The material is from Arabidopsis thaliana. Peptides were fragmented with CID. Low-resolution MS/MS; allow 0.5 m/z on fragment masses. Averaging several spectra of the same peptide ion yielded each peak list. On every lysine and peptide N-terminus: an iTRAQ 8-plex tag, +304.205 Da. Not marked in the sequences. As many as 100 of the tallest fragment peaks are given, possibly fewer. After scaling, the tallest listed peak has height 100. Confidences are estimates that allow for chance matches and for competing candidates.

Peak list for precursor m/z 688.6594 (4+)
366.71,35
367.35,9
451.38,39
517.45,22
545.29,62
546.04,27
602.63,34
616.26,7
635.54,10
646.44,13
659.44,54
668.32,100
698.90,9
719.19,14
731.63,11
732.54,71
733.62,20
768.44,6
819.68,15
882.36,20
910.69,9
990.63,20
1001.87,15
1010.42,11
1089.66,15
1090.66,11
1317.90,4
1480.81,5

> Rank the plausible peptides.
{"LVQPTFVLDYPIEISPLAK": "99%"}

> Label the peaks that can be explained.
y4++: 366.71
y1+: 451.38
b2+: 517.45
y3+: 635.54
b9++: 659.44
y4+: 732.54
y4+ iso1: 733.62
y5+: 819.68
b13++: 910.69
b6+: 990.63
b15-H2O++: 1001.87
b15++: 1010.42
b7+: 1089.66
b7+ iso1: 1090.66
b9+: 1317.90
b10+: 1480.81

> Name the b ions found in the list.
b2, b6, b7, b9, b10, b13 and b15.

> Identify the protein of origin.
Lysine--tRNA ligase, chloroplastic/mitochondrial (OVA5, Q9LJE2), residues 461 to 479.

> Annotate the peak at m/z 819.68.
Assignment for m/z 819.68: y5+, i.e. the last 5 residues (SPLAK), charge 1+.

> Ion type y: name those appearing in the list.
y1, y3, y4 and y5.